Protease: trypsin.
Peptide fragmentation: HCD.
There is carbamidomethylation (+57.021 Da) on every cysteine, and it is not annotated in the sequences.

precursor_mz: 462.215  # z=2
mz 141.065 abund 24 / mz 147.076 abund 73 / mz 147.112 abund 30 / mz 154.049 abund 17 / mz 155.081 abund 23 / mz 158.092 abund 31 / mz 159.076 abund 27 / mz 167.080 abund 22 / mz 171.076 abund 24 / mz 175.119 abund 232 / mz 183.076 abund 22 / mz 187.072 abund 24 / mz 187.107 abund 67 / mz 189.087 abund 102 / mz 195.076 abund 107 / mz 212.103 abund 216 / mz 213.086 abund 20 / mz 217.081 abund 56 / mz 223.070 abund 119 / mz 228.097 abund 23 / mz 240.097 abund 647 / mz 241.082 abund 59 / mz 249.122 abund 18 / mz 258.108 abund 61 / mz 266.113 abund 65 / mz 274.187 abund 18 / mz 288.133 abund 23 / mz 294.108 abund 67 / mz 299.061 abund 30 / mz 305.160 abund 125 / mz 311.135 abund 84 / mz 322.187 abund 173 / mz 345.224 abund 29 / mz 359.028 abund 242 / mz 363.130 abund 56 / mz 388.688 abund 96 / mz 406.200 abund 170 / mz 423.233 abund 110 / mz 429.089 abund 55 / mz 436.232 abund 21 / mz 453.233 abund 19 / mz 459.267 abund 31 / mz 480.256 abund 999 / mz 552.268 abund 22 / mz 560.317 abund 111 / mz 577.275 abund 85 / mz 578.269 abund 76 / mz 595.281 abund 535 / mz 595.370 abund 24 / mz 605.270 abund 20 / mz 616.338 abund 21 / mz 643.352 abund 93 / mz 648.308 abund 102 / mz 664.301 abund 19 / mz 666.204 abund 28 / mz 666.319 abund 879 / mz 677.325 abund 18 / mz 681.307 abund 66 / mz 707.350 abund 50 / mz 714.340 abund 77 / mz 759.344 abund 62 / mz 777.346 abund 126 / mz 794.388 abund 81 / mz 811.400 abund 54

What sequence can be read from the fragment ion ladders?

Precursor record: m/z 462.215 | charge 2+ | neutral mass 922.415 Da.

The y series is read from the C-terminus and starts from water plus a proton (19.018):
y1 175.119: +156.101 = R
y2 322.187: +147.068 = F
y3 423.233: +101.046 = T
y4 480.256: +57.023 = G
y5 595.281: +115.025 = D
y6 666.319: +71.038 = A
Whole peptide (MH+) minus the last y ion: 257.10 = a gap, perhaps A + W, or E + Q

Sequence with mass gaps: {257.10}ADGTFR.

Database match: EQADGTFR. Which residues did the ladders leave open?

The gap of 257.10 is EQ, calculated 257.101.
Calculated mass 922.414 Da; observed 922.415 Da.

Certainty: high, 99%
Annotated peaks:
| m/z | ion |
|---|---|
| 141.065 | GT-H2O internal |
| 158.092 | y1-NH3+ |
| 159.076 | GT internal |
| 175.119 | y1+ |
| 187.072 | AD internal |
| 240.097 | b2-H2O+ |
| 241.082 | b2-NH3+ |
| 249.122 | TF internal |
| 258.108 | b2+ |
| 305.160 | y2-NH3+ |
| 311.135 | b3-H2O+ |
| 322.187 | y2+ |
| 388.688 | y7-H2O++ |
| 423.233 | y3+ |
| 480.256 | y4+ |
| 577.275 | y5-H2O+ |
| 595.281 | y5+ |
| 648.308 | y6-H2O+ |
| 666.319 | y6+ |
| 777.346 | y7-NH3+ |